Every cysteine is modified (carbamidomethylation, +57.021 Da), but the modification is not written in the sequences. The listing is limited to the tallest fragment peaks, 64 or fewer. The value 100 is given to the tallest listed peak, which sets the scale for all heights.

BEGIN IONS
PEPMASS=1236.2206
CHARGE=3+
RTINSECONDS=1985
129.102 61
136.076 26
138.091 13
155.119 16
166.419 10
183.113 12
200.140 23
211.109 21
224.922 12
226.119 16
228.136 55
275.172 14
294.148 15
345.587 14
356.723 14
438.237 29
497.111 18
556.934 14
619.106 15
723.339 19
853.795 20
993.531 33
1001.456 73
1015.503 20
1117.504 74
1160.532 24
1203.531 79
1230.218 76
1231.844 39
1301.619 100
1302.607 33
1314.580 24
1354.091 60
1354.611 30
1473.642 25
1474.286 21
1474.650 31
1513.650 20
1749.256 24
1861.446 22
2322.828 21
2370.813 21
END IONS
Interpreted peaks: {"y2 +QK": 275.172, "y2++": 138.091, "y3 +Y": 438.237, "y19++": 1117.504, "y21++ +GD": 1203.531, "b2 +NL": 228.136, "b11": 1001.456, "b14 +KGD": 1301.619, "b16 +GD": 1473.642, "y1-H2O": 129.102, "b2-NH3": 211.109, "a2": 200.140, "parent-H2O+++": 1230.218, "imm. Y": 136.076, "b16 isotope": 1474.650}
Assignment: NLTGSLGGGEDKGDGDKSAAEAQGMSREEYEEYQK
ID confidence: 60%
Competing matches: none of these 40%
Neutral mass: 3705.640 Da

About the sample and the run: Taxon: Homo sapiens. Protease used: trypsin. Fragmented by HCD.